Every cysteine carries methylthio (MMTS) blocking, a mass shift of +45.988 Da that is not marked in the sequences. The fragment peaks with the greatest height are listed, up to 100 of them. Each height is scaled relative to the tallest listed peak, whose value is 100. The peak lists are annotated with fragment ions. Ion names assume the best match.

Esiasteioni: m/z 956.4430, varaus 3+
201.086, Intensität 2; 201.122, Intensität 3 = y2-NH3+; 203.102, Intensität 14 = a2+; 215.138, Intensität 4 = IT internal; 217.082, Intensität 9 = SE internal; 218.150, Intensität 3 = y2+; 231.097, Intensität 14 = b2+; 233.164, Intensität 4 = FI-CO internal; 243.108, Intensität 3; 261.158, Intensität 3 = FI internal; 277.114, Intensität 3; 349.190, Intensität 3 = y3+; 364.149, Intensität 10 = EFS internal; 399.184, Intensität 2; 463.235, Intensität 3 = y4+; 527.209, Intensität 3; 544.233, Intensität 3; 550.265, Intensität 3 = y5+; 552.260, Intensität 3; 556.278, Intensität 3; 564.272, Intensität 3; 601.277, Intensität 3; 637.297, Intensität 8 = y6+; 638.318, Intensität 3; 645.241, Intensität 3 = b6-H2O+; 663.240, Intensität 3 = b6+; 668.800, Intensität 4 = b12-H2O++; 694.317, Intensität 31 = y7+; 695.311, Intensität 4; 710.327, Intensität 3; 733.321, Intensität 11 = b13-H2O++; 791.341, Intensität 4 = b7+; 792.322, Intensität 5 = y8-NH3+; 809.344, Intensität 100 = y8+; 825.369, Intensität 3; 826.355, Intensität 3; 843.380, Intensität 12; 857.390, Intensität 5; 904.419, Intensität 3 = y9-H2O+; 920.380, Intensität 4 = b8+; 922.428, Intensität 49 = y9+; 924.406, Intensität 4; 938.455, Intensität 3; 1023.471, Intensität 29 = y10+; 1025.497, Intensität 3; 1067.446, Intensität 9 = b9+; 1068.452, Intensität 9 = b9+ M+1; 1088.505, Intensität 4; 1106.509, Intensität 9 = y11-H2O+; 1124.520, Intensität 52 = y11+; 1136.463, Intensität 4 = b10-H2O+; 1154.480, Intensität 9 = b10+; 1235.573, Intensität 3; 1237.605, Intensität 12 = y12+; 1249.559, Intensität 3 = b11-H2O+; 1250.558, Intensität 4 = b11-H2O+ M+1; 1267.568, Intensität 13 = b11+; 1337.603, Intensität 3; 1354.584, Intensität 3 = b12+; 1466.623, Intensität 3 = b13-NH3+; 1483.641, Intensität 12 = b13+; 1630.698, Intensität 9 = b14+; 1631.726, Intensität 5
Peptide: TETSDEKEFSISEFITTIN(+0.98)GSSNMAK [very strong, 98%]
Mods: deamidation on N19
Monoisotopic mass: 2866.3066 Da
Error: +0.2 ppm
Protein match: Post-transcriptional regulator MKT1 (MKT1, P40850)
Position in protein: 517-542
Order not fixed by the main ion series: T1-E2, T3-E6, A25-K26

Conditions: Sample species: Saccharomyces cerevisiae. The sample: material: whole cell lysate, affinity pulldown eluate; medium: YPD; time: mid-exponential phase. Protease for the digest: trypsin. The peptides were measured on Q Exactive.